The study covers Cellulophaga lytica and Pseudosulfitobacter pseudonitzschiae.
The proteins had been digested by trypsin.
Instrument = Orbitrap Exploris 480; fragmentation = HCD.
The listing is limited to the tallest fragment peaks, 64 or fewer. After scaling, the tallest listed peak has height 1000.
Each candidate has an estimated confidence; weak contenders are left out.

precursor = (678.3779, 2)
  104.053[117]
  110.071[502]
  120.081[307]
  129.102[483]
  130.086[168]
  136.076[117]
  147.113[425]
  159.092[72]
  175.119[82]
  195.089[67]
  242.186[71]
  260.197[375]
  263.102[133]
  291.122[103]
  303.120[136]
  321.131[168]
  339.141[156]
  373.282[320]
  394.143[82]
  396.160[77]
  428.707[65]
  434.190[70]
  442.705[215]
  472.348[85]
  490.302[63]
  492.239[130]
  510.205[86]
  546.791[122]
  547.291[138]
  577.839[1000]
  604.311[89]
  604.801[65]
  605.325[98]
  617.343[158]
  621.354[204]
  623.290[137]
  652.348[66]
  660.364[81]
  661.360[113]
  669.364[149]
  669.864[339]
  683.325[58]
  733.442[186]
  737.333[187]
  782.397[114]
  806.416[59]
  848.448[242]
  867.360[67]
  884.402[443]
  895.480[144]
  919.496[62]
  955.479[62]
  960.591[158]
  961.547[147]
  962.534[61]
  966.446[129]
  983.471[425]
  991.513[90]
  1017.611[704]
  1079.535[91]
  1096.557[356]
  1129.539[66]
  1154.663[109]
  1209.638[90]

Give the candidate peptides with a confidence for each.
NSHGNINFVLLK
Conf.: high

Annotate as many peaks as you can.
110.071 immonium H | 120.081 immonium F | 129.102 y1-H2O | 130.086 y1-NH3 | 147.113 y1 | 195.089 HG internal | 242.186 y2-H2O | 260.197 y2 | 321.131 b3-H2O | 339.141 b3 | 373.282 y3 | 396.160 b4 | 434.190 b8-NH3²⁺ | 442.705 b8²⁺ | 472.348 y4 | 492.239 b9²⁺ | 510.205 b5 | 577.839 y10²⁺ | 605.325 b11²⁺ | 621.354 y11²⁺ | 623.290 b6 | 669.364 precursor-H2O²⁺ | 669.864 precursor-NH3²⁺ | 737.333 b7 | 884.402 b8 | 955.479 a9 | 960.591 y8 | 966.446 b9-NH3 | 983.471 b9 | 1017.611 y9 | 1079.535 b10-NH3 | 1096.557 b10 | 1154.663 y10 | 1209.638 b11